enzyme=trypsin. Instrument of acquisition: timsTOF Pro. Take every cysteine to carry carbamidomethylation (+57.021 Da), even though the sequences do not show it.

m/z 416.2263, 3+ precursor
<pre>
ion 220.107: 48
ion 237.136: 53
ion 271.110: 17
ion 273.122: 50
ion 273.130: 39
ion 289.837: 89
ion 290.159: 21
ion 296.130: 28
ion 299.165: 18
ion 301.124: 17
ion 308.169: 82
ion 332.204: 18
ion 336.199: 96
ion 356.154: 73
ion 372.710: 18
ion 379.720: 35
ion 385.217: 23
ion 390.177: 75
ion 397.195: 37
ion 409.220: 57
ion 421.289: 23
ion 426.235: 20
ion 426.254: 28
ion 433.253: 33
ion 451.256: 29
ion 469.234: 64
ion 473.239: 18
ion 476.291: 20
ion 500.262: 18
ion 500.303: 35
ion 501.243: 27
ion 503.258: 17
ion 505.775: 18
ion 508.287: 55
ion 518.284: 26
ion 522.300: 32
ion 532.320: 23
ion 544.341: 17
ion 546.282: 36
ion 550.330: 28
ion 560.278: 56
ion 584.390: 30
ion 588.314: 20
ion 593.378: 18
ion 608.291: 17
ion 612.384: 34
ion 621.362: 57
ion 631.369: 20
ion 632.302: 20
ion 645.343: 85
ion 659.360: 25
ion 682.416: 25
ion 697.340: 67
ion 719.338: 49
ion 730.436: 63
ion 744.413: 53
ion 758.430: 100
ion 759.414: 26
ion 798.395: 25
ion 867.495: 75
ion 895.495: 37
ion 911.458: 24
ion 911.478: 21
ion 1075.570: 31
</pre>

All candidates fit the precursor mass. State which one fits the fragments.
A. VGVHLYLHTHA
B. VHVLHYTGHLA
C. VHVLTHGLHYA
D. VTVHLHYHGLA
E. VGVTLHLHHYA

Option C.

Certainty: 99%
Matched peaks:
336.199	b3
308.169	internal-HGL
390.177	y3
697.340	y6
409.220	internal-LTHG
560.278	y5
237.136	b2
744.413	b7
550.330	b5
798.395	y7
532.320	b5-H2O
911.478	y8
372.710	b7^2
505.775	y9^2
503.258	y4